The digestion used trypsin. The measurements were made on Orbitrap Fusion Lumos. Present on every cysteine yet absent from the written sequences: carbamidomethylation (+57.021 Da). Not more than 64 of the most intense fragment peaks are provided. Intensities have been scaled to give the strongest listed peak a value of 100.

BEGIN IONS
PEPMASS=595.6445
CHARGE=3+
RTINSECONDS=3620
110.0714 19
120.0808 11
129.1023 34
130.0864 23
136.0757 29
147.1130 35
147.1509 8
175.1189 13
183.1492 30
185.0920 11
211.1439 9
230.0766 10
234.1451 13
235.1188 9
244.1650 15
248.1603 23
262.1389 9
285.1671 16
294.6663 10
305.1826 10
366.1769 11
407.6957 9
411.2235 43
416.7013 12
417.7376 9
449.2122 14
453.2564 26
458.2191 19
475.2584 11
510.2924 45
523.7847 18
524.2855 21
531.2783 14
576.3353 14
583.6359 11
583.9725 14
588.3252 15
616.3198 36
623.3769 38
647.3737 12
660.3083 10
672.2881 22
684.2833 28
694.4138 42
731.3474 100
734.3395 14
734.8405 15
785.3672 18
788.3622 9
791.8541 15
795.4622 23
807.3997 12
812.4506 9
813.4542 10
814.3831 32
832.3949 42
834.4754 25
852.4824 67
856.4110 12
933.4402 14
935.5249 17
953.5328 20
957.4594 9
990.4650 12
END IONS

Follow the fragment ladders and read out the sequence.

Precursor: m/z 595.6445; charge: 3+; neutral mass: 1783.912 Da.

The y ladder begins at 19.018 (water plus a proton) and is read from the C-terminus:
y1 147.1130: +128.0952 = K
y2 248.1603: +101.0473 = T
y3 411.2235: +163.0632 = Y
y4 510.2924: +99.0689 = V
y5 623.3769: +113.0845 = L/I
y6 694.4138: +71.0369 = A
y7 795.4622: +101.0484 = T
y8 852.4824: +57.0202 = G
y9 953.5328: +101.0504 = T
Last y ion to MH+: 831.39 = a stretch of undetermined residues

The b series is read from the N-terminus and starts from a proton (1.007):
b? 285.1671: +284.1598 = a gap (could be Q + R, in either order)
b? 453.2564: +168.0893 = a gap (could be A + P, in either order)
b? 616.3198: +163.0634 = Y
b? 731.3474: +115.0276 = D
b? 832.3949: +101.0475 = T
b? 933.4402: +101.0453 = T
b? 990.4650: +57.0248 = G

These steps get as far as <gap 284.1598><gap 168.0893>YDTTGTALVYTK, leaving the gaps open. I and L are not distinguished.

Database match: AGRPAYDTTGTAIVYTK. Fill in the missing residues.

The gap of 284.1598 is AGR, calculated 284.160.
The gap of 168.0893 is PA, calculated 168.090.
The whole peptide comes to 1783.910 Da, against 1783.912 measured.

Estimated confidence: 99%
Fragment ions:
731.3474 → b7
852.4824 → y8
510.2924 → y4
411.2235 → y3
832.3949 → b8
694.4138 → y6
623.3769 → y5
616.3198 → b6
147.1130 → y1
129.1023 → y1-H2O
814.3831 → b8-H2O
136.0757 → immonium Y
453.2564 → b5
834.4754 → y8-H2O
248.1603 → y2
130.0864 → y1-NH3
795.4622 → y7
953.5328 → y9
458.2191 → b9-H2O^2+
935.5249 → y9-H2O
285.1671 → b3
588.3252 → a6
933.4402 → b9
416.7013 → b8^2+
990.4650 → b10
366.1769 → b7^2+
407.6957 → b8-H2O^2+
417.7376 → y8-H2O^2+